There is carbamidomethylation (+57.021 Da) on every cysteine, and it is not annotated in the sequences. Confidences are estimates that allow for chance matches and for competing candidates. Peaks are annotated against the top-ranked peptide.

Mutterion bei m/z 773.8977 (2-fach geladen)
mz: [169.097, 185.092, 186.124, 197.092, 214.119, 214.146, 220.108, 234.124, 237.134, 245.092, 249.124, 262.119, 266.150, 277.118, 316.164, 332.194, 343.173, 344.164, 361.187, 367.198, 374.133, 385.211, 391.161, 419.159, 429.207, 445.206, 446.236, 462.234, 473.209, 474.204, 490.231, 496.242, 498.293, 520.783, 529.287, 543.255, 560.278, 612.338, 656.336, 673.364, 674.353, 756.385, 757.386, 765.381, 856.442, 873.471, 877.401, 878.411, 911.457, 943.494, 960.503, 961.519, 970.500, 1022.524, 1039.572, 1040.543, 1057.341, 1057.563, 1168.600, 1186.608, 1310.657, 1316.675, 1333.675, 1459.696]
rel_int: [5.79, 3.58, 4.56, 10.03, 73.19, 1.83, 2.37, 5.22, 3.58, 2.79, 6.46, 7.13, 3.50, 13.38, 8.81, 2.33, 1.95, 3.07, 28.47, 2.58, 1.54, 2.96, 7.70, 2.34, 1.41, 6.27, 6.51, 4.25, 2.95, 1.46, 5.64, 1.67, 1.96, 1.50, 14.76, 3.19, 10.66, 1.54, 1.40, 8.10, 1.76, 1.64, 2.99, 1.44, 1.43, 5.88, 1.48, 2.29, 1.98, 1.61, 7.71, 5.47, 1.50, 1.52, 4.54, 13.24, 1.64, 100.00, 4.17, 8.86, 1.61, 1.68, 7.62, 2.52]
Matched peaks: {"332.194": "y3", "446.236": "y4", "560.278": "y5", "673.364": "y6", "873.471": "y8", "960.503": "y9", "1057.563": "y10", "529.287": "y10^2", "1186.608": "y11", "1333.675": "y12", "214.119": "b2", "361.187": "b3", "490.231": "b4", "429.207": "y4-NH3", "543.255": "y5-NH3", "656.336": "y6-NH3", "757.386": "y7-NH3", "943.494": "y9-NH3", "1040.543": "y10-NH3", "1168.600": "y11-H2O", "197.092": "b2-NH3", "343.173": "b3-H2O", "344.164": "b3-NH3", "473.209": "b4-NH3", "186.124": "a2", "462.234": "a4", "765.381": "prec-NH3^2", "185.092": "int(PS)", "234.124": "int(NF-CO)", "249.124": "int(FE-CO)", "262.119": "int(NF)", "277.118": "int(FE)", "385.211": "int(PSVT)", "391.161": "int(NFE)", "498.293": "int(PSVTL)", "612.338": "int(PSVTLN)"}
Candidate peptides:
1. VNFEPSVTLNNGQK 99%
Mods: none
Elemental formula: C67H107N19O23
Monoisotopic mass: 1545.7787 Da
Protein: NADP-dependent oxidoreductase domain-containing protein (RvY_08327-1, A0A1D1VDL3)
Protein positions: 2-15
Organism: Ramazzottius varieornatus
Order not shown by the fragments: V1-N2, V7-T8, G12-K14

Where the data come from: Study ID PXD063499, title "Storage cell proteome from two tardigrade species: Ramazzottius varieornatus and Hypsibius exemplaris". The study covers Ramazzottius varieornatus and Hypsibius exemplaris. Storage cells from 100 starved adults per replicate isolated in HBSS, filtered (35 µm), processed with iST kit (lysis, trypsin digestion); nanoLC C18 120 min gradient, Orbitrap Exploris 480 with FAIMS (CV -45/-60), DDA HCD. Conditions of this sample: material: storage cells; treatment: starved 48 h. Digested with trypsin. Note that the data were acquired on Orbitrap Exploris 480 with HCD fragmentation.